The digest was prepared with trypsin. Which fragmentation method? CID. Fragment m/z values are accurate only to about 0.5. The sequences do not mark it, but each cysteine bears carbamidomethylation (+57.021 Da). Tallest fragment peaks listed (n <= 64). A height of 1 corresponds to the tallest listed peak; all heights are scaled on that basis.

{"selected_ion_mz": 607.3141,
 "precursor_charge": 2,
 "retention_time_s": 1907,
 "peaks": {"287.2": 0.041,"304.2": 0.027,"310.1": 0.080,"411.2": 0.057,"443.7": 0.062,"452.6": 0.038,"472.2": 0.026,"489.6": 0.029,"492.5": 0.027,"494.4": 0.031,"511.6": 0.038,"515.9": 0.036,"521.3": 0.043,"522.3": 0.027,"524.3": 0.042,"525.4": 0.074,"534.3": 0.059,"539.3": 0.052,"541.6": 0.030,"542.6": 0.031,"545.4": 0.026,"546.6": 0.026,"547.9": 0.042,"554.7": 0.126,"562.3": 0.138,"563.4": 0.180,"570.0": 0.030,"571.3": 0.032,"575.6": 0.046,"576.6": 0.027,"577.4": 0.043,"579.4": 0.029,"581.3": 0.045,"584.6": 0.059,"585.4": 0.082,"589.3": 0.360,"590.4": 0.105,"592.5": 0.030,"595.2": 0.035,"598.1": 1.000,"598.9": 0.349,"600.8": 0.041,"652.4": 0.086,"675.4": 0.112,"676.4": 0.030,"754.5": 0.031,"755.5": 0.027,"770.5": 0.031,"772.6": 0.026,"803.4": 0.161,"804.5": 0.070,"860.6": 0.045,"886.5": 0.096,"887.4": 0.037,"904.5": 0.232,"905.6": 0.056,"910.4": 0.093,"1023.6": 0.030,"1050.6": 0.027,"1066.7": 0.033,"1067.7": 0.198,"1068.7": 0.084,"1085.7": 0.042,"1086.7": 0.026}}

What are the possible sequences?
FREEIQTYK
Assignment confidence: firm

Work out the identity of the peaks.
310.1 is y2; 411.2 is y3; 539.3 is y4; 652.4 is y5; 910.4 is y7; 304.2 is b2; 562.3 is b4; 675.4 is b5; 803.4 is b6; 904.5 is b7; 1067.7 is b8; 521.3 is y4-18; 287.2 is b2-17; 886.5 is b7-18; 1050.6 is b8-17; 598.1 is parent-18^2; 676.4 is b5+i; 804.5 is b6+i; 905.6 is b7+i; 1068.7 is b8+i

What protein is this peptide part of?
Thiamine-phosphate synthase (thiE, P39594), residues 211 to 219.